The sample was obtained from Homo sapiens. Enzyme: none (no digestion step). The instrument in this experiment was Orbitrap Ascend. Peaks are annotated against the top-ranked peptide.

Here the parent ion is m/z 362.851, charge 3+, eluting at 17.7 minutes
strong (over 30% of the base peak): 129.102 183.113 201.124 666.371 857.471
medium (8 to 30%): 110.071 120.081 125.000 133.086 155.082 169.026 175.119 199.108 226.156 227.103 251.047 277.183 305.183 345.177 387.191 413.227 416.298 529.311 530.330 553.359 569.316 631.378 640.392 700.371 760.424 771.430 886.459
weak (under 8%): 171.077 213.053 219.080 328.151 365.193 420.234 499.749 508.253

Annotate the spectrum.
416.30 -> y3; 553.36 -> y4; 277.18 -> y4++; 640.39 -> y5; 771.43 -> y6; 886.46 -> y7; 508.25 -> y8++; 110.07 -> imm. H

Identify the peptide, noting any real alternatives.
  AEDMSHKRL (high)

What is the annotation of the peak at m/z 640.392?
The peak at m/z 640.392 comes from y5, that is, the last 5 residues (SHKRL), charge 1+.

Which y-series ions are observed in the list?
y3, y4, y5, y6, y7 and y8.

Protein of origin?
Very large A-kinase anchor protein (CRYBG3, Q68DQ2), residues 1428 to 1436.